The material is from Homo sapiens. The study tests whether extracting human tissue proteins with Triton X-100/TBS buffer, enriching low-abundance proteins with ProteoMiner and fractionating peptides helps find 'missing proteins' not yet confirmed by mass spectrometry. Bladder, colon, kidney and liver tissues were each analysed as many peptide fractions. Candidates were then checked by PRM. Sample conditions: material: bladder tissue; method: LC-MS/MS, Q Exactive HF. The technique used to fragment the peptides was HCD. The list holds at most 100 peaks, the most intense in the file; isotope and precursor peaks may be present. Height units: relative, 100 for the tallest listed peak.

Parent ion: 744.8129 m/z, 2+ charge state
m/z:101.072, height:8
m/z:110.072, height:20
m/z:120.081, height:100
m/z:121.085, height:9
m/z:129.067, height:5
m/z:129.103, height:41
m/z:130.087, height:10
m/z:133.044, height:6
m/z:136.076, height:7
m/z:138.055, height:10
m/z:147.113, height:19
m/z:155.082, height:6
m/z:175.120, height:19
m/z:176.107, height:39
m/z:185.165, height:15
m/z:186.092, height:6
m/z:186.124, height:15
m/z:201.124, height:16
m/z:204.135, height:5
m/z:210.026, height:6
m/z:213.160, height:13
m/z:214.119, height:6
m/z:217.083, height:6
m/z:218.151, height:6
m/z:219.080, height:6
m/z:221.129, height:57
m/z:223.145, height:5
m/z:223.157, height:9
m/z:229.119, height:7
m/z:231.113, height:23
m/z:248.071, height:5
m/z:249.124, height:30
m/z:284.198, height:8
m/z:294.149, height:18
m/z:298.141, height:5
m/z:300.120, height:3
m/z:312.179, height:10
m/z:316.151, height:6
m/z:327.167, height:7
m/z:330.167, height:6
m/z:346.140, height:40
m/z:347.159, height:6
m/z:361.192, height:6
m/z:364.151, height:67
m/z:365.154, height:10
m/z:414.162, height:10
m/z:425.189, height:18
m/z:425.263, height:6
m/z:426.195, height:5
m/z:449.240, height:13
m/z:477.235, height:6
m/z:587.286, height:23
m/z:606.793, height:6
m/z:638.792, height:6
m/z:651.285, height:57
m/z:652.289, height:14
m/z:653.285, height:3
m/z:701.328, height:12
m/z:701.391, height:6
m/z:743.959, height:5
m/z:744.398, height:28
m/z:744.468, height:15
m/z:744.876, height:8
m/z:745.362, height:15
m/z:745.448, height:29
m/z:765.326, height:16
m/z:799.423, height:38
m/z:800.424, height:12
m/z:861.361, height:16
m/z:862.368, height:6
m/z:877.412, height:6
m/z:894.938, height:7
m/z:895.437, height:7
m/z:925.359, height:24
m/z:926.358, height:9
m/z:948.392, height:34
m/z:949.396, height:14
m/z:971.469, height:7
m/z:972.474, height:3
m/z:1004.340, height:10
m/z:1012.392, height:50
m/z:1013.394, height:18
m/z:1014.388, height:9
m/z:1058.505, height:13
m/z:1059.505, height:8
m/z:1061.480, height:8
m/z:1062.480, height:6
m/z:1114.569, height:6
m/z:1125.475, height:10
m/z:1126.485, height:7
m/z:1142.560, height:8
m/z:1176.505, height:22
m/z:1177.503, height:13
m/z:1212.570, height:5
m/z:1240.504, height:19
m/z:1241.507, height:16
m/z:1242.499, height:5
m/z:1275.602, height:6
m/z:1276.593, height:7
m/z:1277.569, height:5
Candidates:
1) FTDLSC[+57.0215]NPEMM[+15.9949]K, high, 98%
Monoisotopic mass: 1487.6095 Da
Mass error: +1.2 ppm
Bonds covered: 9 of 11
Protein match: BRO1 domain-containing protein BROX (BROX, Q5VW32)
Location: 47-58
Species: Homo sapiens
Order not shown by the fragments: F1-T2, P8-E9
Peak identities: 147.113: y1, 294.149: y2, 425.189: y3, 651.285: y5, 765.326: y6, 925.359: y7, 1012.392: y8, 1125.475: y9, 1240.504: y10, 249.124: b2, 364.151: b3, 477.235: b4, 129.103: y1-H2O, 130.087: y1-NH3, 361.192: y3-CH4SO, 587.286: y5-CH4SO, 701.328: y6-CH4SO, 861.361: y7-CH4SO, 948.392: y8-CH4SO, 1061.480: y9-CH4SO, 1176.505: y10-CH4SO, 231.113: b2-H2O, 346.140: b3-H2O, 221.129: a2, 449.240: a4, 201.124: int(LS), 217.083: int(TD), 229.119: int(DL), 248.071: int(SC[+57.0215]), 298.141: int(DLS-H2O), 316.151: int(DLS), 330.167: int(TDL), 120.081: immonium F, 133.044: immonium C(cam), 121.085: immonium F isotope, 365.154: b3 isotope, 426.195: y3 isotope, 652.289: y5 isotope, 862.368: y7-CH4SO isotope, 926.358: y7 isotope, 949.396: y8-CH4SO isotope, 1013.394: y8 isotope, 1062.480: y9-CH4SO isotope, 1126.485: y9 isotope, 1177.503: y10-CH4SO isotope, 1241.507: y10 isotope